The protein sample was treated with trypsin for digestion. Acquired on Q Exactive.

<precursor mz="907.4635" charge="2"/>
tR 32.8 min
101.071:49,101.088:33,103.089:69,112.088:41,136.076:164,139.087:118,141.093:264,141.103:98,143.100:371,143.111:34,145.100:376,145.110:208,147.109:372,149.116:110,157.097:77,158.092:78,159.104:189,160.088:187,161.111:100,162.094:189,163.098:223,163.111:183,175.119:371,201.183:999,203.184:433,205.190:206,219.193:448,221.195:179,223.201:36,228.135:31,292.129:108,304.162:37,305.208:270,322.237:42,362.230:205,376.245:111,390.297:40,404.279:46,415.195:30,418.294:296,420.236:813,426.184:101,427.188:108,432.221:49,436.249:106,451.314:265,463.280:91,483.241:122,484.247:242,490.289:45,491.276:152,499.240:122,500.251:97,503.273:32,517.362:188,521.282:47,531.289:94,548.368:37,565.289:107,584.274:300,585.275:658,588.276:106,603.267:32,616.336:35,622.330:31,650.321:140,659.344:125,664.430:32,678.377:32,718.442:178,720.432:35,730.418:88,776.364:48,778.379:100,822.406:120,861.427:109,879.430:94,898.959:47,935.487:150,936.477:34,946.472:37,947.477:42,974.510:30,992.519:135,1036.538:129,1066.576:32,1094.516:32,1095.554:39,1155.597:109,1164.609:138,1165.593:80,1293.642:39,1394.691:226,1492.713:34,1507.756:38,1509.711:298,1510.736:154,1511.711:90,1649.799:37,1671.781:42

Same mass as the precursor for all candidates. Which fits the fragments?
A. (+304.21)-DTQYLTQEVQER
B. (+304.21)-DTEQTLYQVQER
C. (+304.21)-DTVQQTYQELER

B = (+304.21)-DTEQTLYQVQER.

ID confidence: 0.99
Labelled peaks:
  175.119 y1
  304.162 y2
  432.221 y3
  531.289 y4
  659.344 y5
  822.406 y6
  935.487 y7
  1036.538 y8
  1164.609 y9
  1293.642 y10
  1394.691 y11
  420.236 b1
  521.282 b2
  650.321 b3
  778.379 b4
  879.430 b5
  992.519 b6
  1155.597 b7
  158.092 y1-NH3
  415.195 y3-NH3
  503.273 b2-H2O
  861.427 b5-H2O
  974.510 b6-H2O
  622.330 a3
  898.959 precursor-NH3++
  101.071 Q immonium
  112.088 R-NH3 immonium
  136.076 Y immonium